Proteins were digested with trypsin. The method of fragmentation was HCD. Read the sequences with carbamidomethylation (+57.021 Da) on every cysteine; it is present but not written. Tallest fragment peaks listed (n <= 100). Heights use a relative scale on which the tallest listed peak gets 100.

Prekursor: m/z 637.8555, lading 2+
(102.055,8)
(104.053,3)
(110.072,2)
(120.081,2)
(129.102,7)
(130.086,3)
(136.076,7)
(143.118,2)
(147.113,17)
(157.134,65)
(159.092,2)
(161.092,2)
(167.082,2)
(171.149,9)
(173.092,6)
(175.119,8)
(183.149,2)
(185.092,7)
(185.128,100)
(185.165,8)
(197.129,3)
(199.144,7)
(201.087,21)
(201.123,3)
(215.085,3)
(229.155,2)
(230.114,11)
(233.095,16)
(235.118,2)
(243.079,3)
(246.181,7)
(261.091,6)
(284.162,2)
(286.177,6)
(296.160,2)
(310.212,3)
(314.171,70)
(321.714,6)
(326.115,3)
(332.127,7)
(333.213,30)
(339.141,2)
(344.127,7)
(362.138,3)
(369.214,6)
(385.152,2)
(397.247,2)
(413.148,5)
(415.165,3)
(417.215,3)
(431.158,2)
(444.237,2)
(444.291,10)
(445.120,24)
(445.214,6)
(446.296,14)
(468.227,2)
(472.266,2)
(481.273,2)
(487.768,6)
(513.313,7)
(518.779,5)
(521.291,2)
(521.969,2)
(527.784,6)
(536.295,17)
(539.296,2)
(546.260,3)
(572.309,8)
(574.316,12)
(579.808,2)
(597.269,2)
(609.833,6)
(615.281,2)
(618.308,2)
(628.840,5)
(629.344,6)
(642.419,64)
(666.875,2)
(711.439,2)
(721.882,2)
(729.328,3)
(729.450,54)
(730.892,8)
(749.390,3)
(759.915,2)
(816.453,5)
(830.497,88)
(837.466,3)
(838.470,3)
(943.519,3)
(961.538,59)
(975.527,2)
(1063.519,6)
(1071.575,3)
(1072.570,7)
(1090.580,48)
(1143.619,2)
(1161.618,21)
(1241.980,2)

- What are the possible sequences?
  LAEMTSPVISVK
Est. probability: 0.99
Other candidates: -

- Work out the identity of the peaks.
  - b2, 185.128
- y8, 830.497
- b3, 314.171
- a2, 157.134
- y6, 642.419
- y9, 961.538
- y7, 729.450
- y10, 1090.580
- y3, 333.213
- y11, 1161.618
- AE internal, 201.087
- y1, 147.113
- MT internal, 233.095
- y4, 446.296
- y11-H2O++, 572.309
- imm E, 102.055
- EMT-H2O internal, 344.127
- y10-H2O, 1072.570
- y2, 246.181
- AEM internal, 332.127
- y1-H2O, 129.102
- SP internal, 185.092
- b4, 445.214
- y6++, 321.714
- AE-CO internal, 173.092
- EM internal, 261.091
- p-NH3++, 629.344
- a3, 286.177
- EMT internal, 362.138
- IS internal, 201.123
- PVI internal, 310.212
- imm M, 104.053
- MT-H2O internal, 215.085
- b5, 546.260
- EM-H2O internal, 243.079
- y1-NH3, 130.086
- PV internal, 197.129
- a4, 417.215
- b6-H2O, 615.281
- SPVI internal, 397.247
- y9++, 481.273
- y9-H2O++, 472.266
- SPV internal, 284.162
- b3-H2O, 296.160
- y2-NH3, 229.155
- SP-H2O internal, 167.082
- y7-H2O, 711.439

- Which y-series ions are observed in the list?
  y1, y2, y3, y4, y6, y7, y8, y9, y10 and y11.

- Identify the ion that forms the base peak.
  m/z 185.128 is due to b2, that is, the first 2 residues (LA), charge 1+.

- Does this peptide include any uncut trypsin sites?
  Count: 0.